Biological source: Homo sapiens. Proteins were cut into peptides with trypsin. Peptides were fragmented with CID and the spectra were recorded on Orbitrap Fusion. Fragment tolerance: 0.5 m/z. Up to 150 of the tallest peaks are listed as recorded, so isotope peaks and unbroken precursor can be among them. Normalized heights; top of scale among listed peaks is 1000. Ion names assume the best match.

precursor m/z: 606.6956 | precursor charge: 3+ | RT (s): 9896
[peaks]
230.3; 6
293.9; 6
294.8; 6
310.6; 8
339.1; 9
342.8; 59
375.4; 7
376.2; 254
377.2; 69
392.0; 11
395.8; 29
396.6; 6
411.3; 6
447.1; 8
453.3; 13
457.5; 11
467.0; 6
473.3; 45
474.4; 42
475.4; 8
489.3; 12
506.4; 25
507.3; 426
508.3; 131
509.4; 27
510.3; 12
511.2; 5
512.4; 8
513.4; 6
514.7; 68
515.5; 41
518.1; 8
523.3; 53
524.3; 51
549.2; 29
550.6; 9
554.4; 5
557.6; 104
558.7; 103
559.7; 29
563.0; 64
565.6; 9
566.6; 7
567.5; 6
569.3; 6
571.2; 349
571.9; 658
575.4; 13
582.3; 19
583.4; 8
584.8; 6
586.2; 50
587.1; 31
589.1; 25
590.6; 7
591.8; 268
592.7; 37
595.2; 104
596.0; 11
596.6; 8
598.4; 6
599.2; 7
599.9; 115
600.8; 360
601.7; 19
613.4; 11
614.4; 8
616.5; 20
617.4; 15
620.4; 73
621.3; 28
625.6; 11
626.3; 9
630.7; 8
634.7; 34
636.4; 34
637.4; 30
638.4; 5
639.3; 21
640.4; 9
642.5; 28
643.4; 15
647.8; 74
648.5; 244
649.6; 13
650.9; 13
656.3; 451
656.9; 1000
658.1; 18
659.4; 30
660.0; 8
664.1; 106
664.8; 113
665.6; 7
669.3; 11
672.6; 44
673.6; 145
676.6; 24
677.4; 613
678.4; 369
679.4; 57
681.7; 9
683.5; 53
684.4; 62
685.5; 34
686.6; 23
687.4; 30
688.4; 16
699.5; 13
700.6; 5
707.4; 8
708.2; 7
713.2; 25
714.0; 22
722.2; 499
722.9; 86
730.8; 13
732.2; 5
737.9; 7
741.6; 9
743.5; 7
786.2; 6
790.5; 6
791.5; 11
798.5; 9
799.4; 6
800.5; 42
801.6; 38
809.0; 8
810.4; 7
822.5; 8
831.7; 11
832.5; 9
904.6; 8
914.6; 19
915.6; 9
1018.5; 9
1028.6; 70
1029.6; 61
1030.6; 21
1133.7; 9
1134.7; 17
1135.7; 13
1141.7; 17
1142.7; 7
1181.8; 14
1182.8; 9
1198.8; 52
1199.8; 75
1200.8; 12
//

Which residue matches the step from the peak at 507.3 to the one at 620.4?
The spacing comes out at 113.1. That corresponds to leucine or isoleucine (L/I), residue mass 113.1.

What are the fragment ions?
y1 (376.2); y2 (507.3); y3 (620.4); y4 (677.4); y5++ (395.8); y10++ (673.6); b2 (473.3); b4 (687.4); b5 (800.5); b7 (1028.6); b8++ (571.2); b9 (1198.8); b9++ (599.9); b10++ (656.3); b11++ (722.2); y10-H2O++ or y10-NH3++ (664.8); prec-H2O+++ (600.8); y1 13C (377.2); y2 13C (508.3); y3 13C (621.3); b4 13C (688.4)

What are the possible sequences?
[+229.1629]-GWLTINNIGIMK[+229.1629], high